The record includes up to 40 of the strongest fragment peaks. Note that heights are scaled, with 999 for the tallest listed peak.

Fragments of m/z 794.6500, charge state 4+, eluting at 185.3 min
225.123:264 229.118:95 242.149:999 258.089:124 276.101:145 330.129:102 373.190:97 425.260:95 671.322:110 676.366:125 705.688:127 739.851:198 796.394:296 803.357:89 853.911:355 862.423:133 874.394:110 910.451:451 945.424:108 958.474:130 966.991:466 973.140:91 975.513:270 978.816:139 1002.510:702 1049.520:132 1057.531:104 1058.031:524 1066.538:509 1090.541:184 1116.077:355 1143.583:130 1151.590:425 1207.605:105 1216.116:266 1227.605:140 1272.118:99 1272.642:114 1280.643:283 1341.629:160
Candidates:
1) IQMGSVEEAVQALIDLHNHDLGENHHLR, 0.99
Formula: C135H215N43O44S | Monoisotopic mass: 3174.5629 Da | Backbone bonds with an ion: 20 of 27 | Species: Homo sapiens | Measured neutral mass: 3174.571 Da
Labelled peaks: 225.123 -> b2-NH3 | 229.118 -> int. VE | 242.149 -> b2 | 258.089 -> int. MGS-H2O | 276.101 -> int. MGS | 330.129 -> int. EEA | 373.190 -> b3 | 425.260 -> y3 | 671.322 -> y11++ | 676.366 -> y5 | 739.851 -> y12++ | 796.394 -> y13++ | 853.911 -> y14++ | 862.423 -> y7 | 874.394 -> b8 | 910.451 -> y15++ | 945.424 -> b9 | 958.474 -> y8-NH3 | 966.991 -> y16++ | 975.513 -> y8 | 978.816 -> y26+++ | 1002.510 -> y17++ | 1057.531 -> y18-H2O++ | 1058.031 -> y18-NH3++ | 1066.538 -> y18++ | 1090.541 -> y9 | 1116.077 -> y19++ | 1151.590 -> y20++ | 1207.605 -> y21-NH3++ | 1216.116 -> y21++ | 1227.605 -> y10 | 1272.118 -> y22-NH3++ | 1280.643 -> y22++ | 1341.629 -> y11

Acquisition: Sampled organism(s): Homo sapiens. Recorded for this sample: strain: LoVo. Fragmented using HCD.